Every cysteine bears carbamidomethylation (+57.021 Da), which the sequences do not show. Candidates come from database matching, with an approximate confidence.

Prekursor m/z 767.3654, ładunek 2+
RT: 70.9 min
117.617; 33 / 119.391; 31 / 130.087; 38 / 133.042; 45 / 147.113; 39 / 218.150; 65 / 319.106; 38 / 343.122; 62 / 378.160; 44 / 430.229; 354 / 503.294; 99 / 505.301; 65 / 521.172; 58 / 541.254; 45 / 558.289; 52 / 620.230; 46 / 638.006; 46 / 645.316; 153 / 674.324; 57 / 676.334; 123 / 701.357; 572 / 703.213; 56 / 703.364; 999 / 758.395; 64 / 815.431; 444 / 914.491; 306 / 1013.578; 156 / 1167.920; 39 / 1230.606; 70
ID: DSTGCVVGLSQPDAK
Confidence: high, 99%
PTMs: only the fixed ones
Chemical formula: C62H104N18O25S
Calculated monoisotopic mass: 1532.7141 Da
Error: +1.4 ppm
Backbone bonds with an ion: 10 of 14
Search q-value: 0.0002
Organism: Saccharomyces cerevisiae
Neutral mass: 1532.716 Da
Order not fixed by the main ion series: D1-T3, G4-C5, P12-D13
Ion assignments: 130.087 [y1-NH3] | 133.042 [immonium C(cam)] | 147.113 [y1] | 218.150 [y2] | 319.106 [internal TGC] | 343.122 [b4-H2O] | 430.229 [y4] | 521.172 [b5] | 541.254 [y5-NH3] | 558.289 [y5] | 620.230 [b6] | 645.316 [y6] | 758.395 [y7] | 815.431 [y8] | 914.491 [y9] | 1013.578 [y10] | 1230.606 [y12]

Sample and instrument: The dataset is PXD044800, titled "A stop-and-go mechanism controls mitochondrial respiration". The sample under study is from Saccharomyces cerevisiae. Sample conditions: material: mitochondria. The proteins were cleaved with trypsin. Measurements were performed with Orbitrap Exploris 480 as the instrument.